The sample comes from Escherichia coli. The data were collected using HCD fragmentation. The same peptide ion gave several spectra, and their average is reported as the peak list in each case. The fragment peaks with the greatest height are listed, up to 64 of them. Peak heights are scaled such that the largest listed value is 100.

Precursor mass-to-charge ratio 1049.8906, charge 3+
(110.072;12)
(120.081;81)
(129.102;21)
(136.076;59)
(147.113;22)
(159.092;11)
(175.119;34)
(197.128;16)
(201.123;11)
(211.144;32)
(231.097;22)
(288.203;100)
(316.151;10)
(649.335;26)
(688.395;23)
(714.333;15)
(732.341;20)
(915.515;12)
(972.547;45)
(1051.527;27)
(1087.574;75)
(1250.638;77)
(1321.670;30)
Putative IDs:
  LSDVDTTPVVVNGVVFALAYN(deam)GNLTALDLR | 90%
Formula: C141H227N35O46; Intensity explained: 76%; Protein: Outer membrane protein assembly factor BamB (bamB, P77774); Organism: Escherichia coli; Stretches of unproven order: L1-S2, V4-T7, P8-L18, G22-L24, T25-D28
Assigned peaks: 120.08 [imm. F] | 136.08 [imm. Y] | 175.12 [y1] | 197.13 [internal PV] | 201.12 [b2] | 288.20 [y2] | 316.15 [b3] | 688.40 [y6] | 714.33 [b7-H2O] | 732.34 [b7] | 972.55 [y9] | 1087.57 [y10] | 1250.64 [y11] | 1321.67 [y12]